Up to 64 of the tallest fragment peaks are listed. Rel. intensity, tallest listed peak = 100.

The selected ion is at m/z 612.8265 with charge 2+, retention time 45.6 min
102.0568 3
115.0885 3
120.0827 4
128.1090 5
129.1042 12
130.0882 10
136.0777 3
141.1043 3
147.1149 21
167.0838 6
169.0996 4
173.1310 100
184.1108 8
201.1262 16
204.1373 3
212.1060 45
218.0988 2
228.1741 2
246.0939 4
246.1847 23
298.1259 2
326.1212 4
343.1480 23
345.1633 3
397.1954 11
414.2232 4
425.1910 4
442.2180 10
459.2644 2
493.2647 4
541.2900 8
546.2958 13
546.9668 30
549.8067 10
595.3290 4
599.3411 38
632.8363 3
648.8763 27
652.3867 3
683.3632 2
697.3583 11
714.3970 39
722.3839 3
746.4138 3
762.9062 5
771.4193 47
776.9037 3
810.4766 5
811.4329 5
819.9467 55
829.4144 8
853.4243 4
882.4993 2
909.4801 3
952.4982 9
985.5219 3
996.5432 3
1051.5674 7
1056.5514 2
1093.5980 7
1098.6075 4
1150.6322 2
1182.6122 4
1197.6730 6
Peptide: APFYASVGN(deam)AVK, 45% / none of these, 55%
Neutral mass: 1223.638 Da
What each peak is: 120.0827 is Imm-F; 129.1042 is y1-H2O; 130.0882 is y1-NH3; 136.0777 is Imm-Y; 141.1043 is a2; 147.1149 is y1; 169.0996 is b2; 228.1741 is y2-H2O; 246.1847 is y2; 746.4138 is y8; 909.4801 is y9; 1056.5514 is y10

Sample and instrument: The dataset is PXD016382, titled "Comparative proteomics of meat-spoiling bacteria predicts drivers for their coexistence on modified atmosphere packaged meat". Sample conditions: material: bacterial cells; medium: meat simulation medium; time: exponential growth phase. The proteins underwent trypsin digestion. Instrument and fragmentation method: Q Exactive HF-X, HCD.